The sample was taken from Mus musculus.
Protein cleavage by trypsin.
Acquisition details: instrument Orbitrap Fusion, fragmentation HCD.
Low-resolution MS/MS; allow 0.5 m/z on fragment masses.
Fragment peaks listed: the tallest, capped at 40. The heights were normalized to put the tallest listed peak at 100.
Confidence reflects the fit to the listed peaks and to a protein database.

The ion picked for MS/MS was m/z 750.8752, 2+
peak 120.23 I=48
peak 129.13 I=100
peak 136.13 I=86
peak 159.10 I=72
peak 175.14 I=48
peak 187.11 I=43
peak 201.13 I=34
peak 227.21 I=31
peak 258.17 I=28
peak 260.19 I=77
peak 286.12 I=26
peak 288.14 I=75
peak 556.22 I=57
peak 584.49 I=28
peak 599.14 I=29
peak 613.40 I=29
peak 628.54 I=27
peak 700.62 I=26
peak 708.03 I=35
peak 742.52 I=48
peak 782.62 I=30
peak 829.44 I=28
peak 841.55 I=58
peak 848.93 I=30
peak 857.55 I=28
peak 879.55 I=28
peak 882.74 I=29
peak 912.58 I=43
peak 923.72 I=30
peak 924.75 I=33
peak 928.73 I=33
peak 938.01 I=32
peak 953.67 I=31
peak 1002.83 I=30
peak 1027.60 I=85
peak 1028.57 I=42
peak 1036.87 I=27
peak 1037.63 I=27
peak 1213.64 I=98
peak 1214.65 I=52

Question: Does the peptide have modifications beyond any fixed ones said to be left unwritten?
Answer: No.

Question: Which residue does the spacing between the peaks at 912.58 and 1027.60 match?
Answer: Here the gap is 115.02, a match for aspartate (D) with its residue mass of 115.03.

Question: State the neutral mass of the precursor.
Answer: By the relation M = (m/z − 1.00728) × 2, M is 1499.736 Da.

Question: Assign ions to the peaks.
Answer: 159.10 immonium W, 175.14 y1, 260.19 a2, 288.14 b2, 700.62 y11++, 841.55 y7, 912.58 y8, 1027.60 y9, 1028.57 y9 13C, 1213.64 y10, 1214.65 y10 13C

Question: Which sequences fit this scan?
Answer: {"TWWDAVCTLIHR": "very high"}

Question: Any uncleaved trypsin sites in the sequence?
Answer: No missed cleavages.

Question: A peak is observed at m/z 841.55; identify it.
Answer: The signal at m/z 841.55 is annotated y7: the last 7 residues (VCTLIHR), charge 1+.